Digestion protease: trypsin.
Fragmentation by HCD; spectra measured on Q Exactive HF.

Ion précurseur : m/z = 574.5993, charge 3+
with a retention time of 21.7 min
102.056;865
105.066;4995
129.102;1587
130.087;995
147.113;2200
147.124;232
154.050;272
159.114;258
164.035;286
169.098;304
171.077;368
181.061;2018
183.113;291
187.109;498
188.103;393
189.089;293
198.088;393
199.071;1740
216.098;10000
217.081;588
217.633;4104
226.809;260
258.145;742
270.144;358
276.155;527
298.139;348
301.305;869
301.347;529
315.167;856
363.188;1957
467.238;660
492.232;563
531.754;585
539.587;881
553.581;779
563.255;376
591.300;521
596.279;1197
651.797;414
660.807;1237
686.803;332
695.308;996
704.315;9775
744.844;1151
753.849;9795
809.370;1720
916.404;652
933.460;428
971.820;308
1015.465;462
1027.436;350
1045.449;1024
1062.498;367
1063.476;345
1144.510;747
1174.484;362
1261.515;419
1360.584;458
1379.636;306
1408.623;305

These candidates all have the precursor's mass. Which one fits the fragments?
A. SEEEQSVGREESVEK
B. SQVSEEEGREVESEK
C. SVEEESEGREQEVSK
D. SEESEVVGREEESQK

Select B (SQVSEEEGREVESEK). The matched b and y ions number 6 for A, 15 for B, 2 for C and 3 for D.

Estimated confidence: 99%
Annotation: b2 at 216.10, y13++ at 753.85, y12++ at 704.32, y1 at 147.11, y3 at 363.19, b2-NH3 at 199.07, y14-NH3++ at 809.37, y1-H2O at 129.10, y11++ at 660.81, y10++ at 596.28, y13-H2O++ at 744.84, y12-H2O++ at 695.31, y1-NH3 at 130.09, immonium E at 102.06, b3 at 315.17, y2-H2O at 258.15, y8++ at 467.24, internal SE at 217.08, y9++ at 531.75, y4 at 492.23, y2 at 276.16, y5 at 591.30, internal VS at 187.11, y8 at 933.46, y11-H2O++ at 651.80, b2-H2O at 198.09, a2 at 188.10, y9 at 1062.50, b3-NH3 at 298.14, internal VS-H2O at 169.10, internal SE-CO at 189.09, internal VS-CO at 159.11